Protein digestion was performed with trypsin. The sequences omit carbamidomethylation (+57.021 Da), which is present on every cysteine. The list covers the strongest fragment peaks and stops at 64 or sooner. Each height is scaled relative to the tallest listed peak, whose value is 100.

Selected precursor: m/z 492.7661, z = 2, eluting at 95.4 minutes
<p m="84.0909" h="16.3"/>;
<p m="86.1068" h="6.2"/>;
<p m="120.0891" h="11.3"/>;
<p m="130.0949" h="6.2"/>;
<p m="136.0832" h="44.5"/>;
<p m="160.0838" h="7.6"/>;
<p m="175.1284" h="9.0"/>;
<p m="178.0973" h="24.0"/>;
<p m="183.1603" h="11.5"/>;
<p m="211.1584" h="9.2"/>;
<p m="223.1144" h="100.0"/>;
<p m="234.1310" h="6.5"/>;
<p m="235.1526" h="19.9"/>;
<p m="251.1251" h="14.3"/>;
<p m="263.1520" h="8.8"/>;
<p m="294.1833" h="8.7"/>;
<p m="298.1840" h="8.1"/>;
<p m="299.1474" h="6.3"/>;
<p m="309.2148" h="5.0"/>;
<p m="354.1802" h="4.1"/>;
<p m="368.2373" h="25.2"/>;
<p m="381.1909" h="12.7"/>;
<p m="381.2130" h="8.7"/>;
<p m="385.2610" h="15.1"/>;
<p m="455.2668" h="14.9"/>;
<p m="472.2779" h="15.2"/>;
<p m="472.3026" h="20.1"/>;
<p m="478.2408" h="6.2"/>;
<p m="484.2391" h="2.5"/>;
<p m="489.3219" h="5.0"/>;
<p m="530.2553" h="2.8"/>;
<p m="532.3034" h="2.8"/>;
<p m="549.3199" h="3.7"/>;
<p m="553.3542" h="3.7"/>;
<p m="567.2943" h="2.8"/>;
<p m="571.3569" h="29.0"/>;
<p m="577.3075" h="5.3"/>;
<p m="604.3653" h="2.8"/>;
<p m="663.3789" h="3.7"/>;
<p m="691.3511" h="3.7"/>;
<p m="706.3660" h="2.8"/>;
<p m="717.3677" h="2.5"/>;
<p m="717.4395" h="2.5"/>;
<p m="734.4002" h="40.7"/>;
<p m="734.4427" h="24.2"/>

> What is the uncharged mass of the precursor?
M = (m/z − 1.00728) × 2 = 983.518 Da.

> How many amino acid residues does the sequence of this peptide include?
Length: 8 residues.

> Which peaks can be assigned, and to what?
223.1144 a2
734.4002 y6
571.3569 y5
368.2373 y3-NH3
472.2779 y4
385.2610 y3
455.2668 y4-NH3
553.3542 y5-H2O
484.2391 precursor-NH3++
717.3677 y6-NH3

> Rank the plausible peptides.
  SYYVSPLR: almost certain, 99%

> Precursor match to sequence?
From the calculated m/z, 492.7611, an error of +10.2 ppm follows.

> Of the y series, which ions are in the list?
y3, y4, y5 and y6.

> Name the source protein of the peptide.
Toxin (F7218_05675, A0A7K1P1H8, Helicobacter pylori), residues 90 to 97 (shared; other genes: 16).